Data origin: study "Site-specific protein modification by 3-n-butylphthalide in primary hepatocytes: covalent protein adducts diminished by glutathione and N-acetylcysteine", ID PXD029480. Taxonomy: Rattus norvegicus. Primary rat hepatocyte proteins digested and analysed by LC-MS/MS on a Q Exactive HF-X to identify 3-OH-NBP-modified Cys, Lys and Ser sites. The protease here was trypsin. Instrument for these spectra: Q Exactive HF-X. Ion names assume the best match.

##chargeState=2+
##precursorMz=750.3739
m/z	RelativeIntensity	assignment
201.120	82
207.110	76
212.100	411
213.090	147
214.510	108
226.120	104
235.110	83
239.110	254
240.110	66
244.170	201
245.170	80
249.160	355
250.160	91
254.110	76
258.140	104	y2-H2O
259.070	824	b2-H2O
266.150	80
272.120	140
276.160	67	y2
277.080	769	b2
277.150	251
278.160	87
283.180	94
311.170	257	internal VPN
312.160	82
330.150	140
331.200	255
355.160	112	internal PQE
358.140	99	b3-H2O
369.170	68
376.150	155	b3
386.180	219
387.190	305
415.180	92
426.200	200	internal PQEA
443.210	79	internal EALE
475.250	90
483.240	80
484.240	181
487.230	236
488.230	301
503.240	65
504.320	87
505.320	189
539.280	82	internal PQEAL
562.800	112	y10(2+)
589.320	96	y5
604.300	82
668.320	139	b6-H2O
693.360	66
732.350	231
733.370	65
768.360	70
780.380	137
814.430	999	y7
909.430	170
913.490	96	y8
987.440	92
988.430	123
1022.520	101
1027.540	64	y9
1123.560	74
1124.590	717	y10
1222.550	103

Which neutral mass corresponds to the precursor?
M = (m/z − 1.00728) × 2 = 1498.733 Da.

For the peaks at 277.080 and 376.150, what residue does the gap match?
Observed 99.070, residue mass 99.068, matched to valine (V).

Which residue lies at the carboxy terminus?
Lysine, written K.

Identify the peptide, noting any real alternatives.
#1 EM[Oxidation]VPNVPQEALEK [very high, 99%]

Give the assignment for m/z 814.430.
mz=814.430; ion=y7; description=the last 7 residues (PQEALEK), charge 1+

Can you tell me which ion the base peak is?
For m/z 814.430, the assignment is y7: the last 7 residues (PQEALEK), charge 1+.

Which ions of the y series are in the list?
y2, y5, y7, y8, y9 and y10.

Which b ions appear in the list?
b2 and b3.